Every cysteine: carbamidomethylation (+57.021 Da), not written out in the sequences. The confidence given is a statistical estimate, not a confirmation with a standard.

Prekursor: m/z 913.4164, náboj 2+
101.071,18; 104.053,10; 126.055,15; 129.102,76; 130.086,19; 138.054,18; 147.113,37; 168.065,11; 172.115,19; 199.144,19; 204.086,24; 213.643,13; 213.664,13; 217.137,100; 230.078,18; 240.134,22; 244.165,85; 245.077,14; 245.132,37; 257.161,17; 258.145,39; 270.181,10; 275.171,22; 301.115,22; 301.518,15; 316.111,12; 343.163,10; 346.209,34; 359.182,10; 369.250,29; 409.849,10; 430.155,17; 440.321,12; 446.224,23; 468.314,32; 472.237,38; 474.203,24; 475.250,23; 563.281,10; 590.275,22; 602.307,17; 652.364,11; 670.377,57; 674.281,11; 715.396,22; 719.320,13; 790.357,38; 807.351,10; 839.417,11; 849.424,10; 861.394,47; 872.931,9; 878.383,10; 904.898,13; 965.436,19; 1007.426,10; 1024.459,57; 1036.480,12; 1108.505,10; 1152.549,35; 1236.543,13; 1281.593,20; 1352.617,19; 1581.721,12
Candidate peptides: {"MINDAEKYAAEDEAQK": "near certain, 99%"}
Elemental formula: C76H120N20O30S
Theoretical neutral mass: 1824.8200 Da
Intensity explained: 60%
Cleavages seen: 13 of 15
From protein: Uncharacterized protein (DPMN_156142, A0A9D4FP92)
Precursor neutral mass: 1824.818 Da
Fragment assignments:
imm. Q 101.07
imm. M 104.05
y1-H2O 129.10
y1-NH3 130.09
y1 147.11
a2 217.14
int. ND 230.08
int. ED 245.08
b2 245.13
y2-H2O 257.16
y2-NH3 258.15
y2 275.17
int. NDA 301.12
int. DAE 316.11
int. IND 343.16
y3 346.21
int. NDAE 430.16
b4 474.20
y4 475.25
y5 590.28
b6 674.28
y6 719.32
y7 790.36
y8 861.39
p-NH3²⁺ 904.90
b8 965.44
y9-NH3 1007.43
y9 1024.46
b9 1036.48
y10 1152.55
b11 1236.54
y11 1281.59
y12 1352.62
y14 1581.72

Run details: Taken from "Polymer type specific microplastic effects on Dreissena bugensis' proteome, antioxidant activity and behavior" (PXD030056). The sample derives from Dreissena rostriformis bugensis. The sample: material: digestive gland. enzyme=trypsin. Mass spectrometer used: Q Exactive HF-X.